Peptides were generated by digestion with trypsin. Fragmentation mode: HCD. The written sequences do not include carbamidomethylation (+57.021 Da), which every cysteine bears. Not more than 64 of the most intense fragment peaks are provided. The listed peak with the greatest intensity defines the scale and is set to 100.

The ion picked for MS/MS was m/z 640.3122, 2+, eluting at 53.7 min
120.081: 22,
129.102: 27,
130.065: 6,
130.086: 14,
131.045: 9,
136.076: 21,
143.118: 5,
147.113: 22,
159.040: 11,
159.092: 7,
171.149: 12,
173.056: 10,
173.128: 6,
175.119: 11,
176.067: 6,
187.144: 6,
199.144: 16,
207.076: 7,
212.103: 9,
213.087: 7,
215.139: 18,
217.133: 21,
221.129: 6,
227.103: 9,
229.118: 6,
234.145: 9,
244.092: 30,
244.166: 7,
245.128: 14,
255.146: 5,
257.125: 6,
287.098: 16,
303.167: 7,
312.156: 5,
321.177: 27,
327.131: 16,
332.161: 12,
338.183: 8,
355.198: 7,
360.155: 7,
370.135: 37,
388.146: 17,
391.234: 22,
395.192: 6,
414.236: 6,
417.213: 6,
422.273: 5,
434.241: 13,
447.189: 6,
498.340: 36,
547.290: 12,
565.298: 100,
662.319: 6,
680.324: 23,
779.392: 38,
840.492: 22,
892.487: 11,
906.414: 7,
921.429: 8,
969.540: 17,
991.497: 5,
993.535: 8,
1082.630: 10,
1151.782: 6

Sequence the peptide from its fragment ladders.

Taking the precursor at m/z 640.3122 with its charge of 2+, we get a neutral mass of 1278.610 Da.

y-ion series, C-terminus onward, starting at 19.018 (water plus a proton):
y1 147.113: +128.095 = K
y2 234.145: +87.032 = S
y3 321.177: +87.032 = S
y5 565.298: +244.121 = tentatively F + P, or L/I + M, order unknown
y6 680.324: +115.026 = D
y7 779.392: +99.068 = V
y8 892.487: +113.095 = L/I
y9 993.535: +101.048 = T
Subtracting the last y ion from MH+: 286.08 = a gap of unknown composition

Beginning at a proton (1.007), read the b ions from the N-terminus:
b1 159.040: +158.033 = D with the terminal +43.01
b2 287.098: +128.058 = Q
b3 388.146: +101.048 = T

Partial sequence: [Carbamyl]-DQTLVD<gap 244.121>SSK. Read L as L or I.

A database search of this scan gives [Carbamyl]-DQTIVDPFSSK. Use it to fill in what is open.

The gap of 244.121 is PF, calculated 244.121.
The whole peptide comes to 1278.609 Da, against 1278.610 measured.

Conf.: confident
Fragment ions: 120.081 [Imm-F], 129.102 [y1-H2O+], 130.086 [y1-NH3+], 131.045 [a1+], 147.113 [y1+], 159.040 [b1+], 187.144 [int(TI-CO)], 213.087 [int(DP)], 215.139 [int(TI)], 217.133 [int(PF-CO)], 234.145 [y2+], 245.128 [int(PF)], 287.098 [b2+], 303.167 [y3-H2O+], 312.156 [int(VDP)], 321.177 [y3+], 332.161 [int(PFS)], 360.155 [a3+], 370.135 [b3-H2O+], 388.146 [b3+], 447.189 [int(DPFS)], 547.290 [y5-H2O+], 565.298 [y5+], 662.319 [y6-H2O+], 680.324 [y6+], 779.392 [y7+], 892.487 [y8+], 993.535 [y9+]